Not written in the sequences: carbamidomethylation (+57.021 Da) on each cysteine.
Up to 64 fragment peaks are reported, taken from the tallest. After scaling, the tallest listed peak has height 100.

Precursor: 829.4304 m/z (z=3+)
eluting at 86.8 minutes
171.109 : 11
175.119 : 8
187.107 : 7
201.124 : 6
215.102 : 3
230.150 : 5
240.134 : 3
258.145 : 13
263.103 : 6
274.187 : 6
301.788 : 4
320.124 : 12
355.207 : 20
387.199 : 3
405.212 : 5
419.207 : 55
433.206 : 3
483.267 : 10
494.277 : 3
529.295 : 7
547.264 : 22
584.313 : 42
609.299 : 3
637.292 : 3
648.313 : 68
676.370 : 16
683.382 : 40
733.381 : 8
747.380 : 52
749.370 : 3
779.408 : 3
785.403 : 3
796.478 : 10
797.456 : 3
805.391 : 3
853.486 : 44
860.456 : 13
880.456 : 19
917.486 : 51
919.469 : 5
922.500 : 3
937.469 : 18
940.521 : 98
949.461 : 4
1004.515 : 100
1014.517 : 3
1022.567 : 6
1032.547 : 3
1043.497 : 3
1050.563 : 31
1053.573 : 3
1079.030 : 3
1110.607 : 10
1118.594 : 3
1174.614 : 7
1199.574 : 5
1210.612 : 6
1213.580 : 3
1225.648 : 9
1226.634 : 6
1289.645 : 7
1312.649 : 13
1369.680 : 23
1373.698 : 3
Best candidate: VATKEFGFGLFDGISGLVTQPM(ox)R
Assignment confidence: confident
Mods: oxidation on M22
Elemental formula: C113H176N28O33S
Mass error: +0.7 ppm
From protein: Glycosyltransferase family 28 N-terminal domain-containing protein (SMACR_05173, A0A8S8ZVY4)
Location: 855-877
Observed mass: 2485.269 Da
Fragment matches: y(1) (175.119), internal IS (201.124), internal TK (230.150), internal KE-H2O (240.134), internal KE (258.145), internal FD (263.103), internal FDG (320.124), y(3)-CH4SO (355.207), internal KEF-H2O (387.199), internal KEF (405.212), y(3) (419.207), internal GLFD (433.206), y(4)-CH4SO (483.267), b(5) (529.295), y(4) (547.264), y(5)-CH4SO (584.313), y(5) (648.313), b(6) (676.370), y(6)-CH4SO (683.382), b(7) (733.381), y(6) (747.380), b(15) 2+ (785.403), b(16)-NH3 2+ (805.391), y(8)-CH4SO (853.486), y(7) (860.456), b(8) (880.456), y(8) (917.486), b(9)-H2O (919.469), b(9) (937.469), y(9)-CH4SO (940.521), y(9) (1004.515), a(10) (1022.567), b(10)-H2O (1032.547), b(10) (1050.563), y(11) (1174.614), y(12)-CH4SO (1225.648), y(12) (1289.645), b(12) (1312.649), b(13) (1369.680)

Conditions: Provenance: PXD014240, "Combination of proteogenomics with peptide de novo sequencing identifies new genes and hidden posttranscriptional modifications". Origin (species): Sordaria macrospora. Recorded for this sample: strain: R19027 (wild type); genotype: wild type; genome: PRJNA391581; material: mycelium; time: 7 days; medium: BMM liquid medium; method: trypsin digestion, pH 8. Digestion was done with trypsin.